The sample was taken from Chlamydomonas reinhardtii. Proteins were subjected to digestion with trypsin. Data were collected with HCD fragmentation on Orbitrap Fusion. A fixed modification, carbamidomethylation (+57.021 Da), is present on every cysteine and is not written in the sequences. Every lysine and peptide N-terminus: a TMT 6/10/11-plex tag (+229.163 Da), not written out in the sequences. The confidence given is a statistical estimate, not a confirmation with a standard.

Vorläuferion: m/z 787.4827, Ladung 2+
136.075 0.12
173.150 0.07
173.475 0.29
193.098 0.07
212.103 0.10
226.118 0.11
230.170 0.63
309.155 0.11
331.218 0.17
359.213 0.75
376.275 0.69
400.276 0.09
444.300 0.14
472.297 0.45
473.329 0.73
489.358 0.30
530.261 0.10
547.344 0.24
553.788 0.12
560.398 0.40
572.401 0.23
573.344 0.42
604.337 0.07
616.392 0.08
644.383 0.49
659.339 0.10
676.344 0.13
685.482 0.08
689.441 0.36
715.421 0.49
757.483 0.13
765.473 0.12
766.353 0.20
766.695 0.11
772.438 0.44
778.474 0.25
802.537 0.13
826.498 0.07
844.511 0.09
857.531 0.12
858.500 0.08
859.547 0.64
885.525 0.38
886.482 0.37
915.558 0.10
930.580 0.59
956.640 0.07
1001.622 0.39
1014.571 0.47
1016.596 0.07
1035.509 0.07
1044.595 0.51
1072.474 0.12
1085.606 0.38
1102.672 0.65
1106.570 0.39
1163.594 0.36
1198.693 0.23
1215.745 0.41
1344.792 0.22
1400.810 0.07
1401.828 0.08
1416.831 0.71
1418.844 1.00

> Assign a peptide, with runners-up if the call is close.
EITAAGIEALK 99%

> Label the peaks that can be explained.
cleaved tag (230.170) | a1+ (331.218) | b1+ (359.213) | y1+ (376.275) | a2+ (444.300) | b2+ (472.297) | y2+ (489.358) | y3+ (560.398) | b3+ (573.344) | a4+ (616.392) | b4+ (644.383) | y4+ (689.441) | b5+ (715.421) | b6+ (772.438) | precursor-H2O++ (778.474) | y5+ (802.537) | a7+ (857.531) | y6+ (859.547) | b7+ (885.525) | y7+ (930.580) | y8+ (1001.622) | b8+ (1014.571) | b9+ (1085.606) | y9+ (1102.672) | b10+ (1198.693) | y10+ (1215.745)

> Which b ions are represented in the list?
b1, b2, b3, b4, b5, b6, b7, b8, b9 and b10.

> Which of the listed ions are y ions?
y1, y2, y3, y4, y5, y6, y7, y8, y9 and y10.